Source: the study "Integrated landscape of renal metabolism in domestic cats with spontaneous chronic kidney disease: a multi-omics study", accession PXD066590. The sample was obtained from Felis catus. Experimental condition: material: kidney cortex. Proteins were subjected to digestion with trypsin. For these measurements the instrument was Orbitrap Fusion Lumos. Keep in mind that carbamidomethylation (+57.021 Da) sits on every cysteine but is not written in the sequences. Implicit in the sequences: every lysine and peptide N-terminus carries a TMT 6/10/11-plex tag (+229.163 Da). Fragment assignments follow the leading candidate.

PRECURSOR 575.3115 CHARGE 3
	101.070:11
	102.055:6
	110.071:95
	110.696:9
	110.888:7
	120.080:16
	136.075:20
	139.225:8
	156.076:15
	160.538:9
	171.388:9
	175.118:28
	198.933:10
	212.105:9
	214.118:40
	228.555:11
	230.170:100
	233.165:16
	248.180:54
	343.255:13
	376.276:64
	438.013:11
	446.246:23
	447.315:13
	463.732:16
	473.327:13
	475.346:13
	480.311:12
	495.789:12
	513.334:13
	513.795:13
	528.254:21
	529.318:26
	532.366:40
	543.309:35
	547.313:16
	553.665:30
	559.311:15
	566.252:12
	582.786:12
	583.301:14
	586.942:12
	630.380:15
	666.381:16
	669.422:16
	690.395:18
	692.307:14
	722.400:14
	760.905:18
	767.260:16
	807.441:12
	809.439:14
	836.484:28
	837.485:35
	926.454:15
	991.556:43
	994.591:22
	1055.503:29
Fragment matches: [(376.276, "y(1)+ +K"), (475.346, "y(2)+ +V"), (532.366, "y(3)+ +G"), (669.422, "y(4)+ +H"), (343.255, "b(1)+ +I"), (529.318, "b(3)+ +GE"), (666.381, "b(4)+ +H"), (926.454, "b(6)+ +ME"), (463.732, "b(6)++"), (1055.503, "b(7)+ +E"), (528.254, "b(7)++"), (102.055, "imm(E)"), (110.071, "imm(H)"), (230.170, "intact tag")]
Proposed sequence: IGEHMEEHGVK, confident, 99%
Mods: only the fixed ones
Calculated mass: 1722.9129 Da
Intensity explained: 38%
Bonds covered: 8 of 10
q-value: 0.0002
Neutral mass: 1722.913 Da